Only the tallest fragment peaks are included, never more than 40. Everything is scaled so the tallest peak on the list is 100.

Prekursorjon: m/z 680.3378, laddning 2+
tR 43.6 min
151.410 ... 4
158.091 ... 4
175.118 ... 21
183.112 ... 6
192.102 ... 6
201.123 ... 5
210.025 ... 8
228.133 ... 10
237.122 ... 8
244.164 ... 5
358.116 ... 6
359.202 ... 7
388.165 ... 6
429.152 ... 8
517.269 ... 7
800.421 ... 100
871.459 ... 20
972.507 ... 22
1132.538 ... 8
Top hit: INC(+57.02)TAPSVSAPSR (prob. 99%)
Modified residues: carbamidomethylation on C3 | Precursor mass error: -0.1 ppm | Intensity explained: 78% | Backbone bonds with an ion: 7 of 12 | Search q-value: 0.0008
What each peak is:
151.410 ... 4 "unassigned"
158.091 ... 4 "y1-NH3"
175.118 ... 21 "y1"
183.112 ... 6 "unassigned"
192.102 ... 6 "unassigned"
201.123 ... 5 "unassigned"
210.025 ... 8 "unassigned"
228.133 ... 10 "b2"
237.122 ... 8 "unassigned"
244.164 ... 5 "unassigned"
358.116 ... 6 "unassigned"
359.202 ... 7 "y3"
388.165 ... 6 "b3"
429.152 ... 8 "unassigned"
517.269 ... 7 "y5"
800.421 ... 100 "y8"
871.459 ... 20 "y9"
972.507 ... 22 "y10"
1132.538 ... 8 "y11"

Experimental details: Protease for the digest: trypsin. The mass spectrometer was Q Exactive.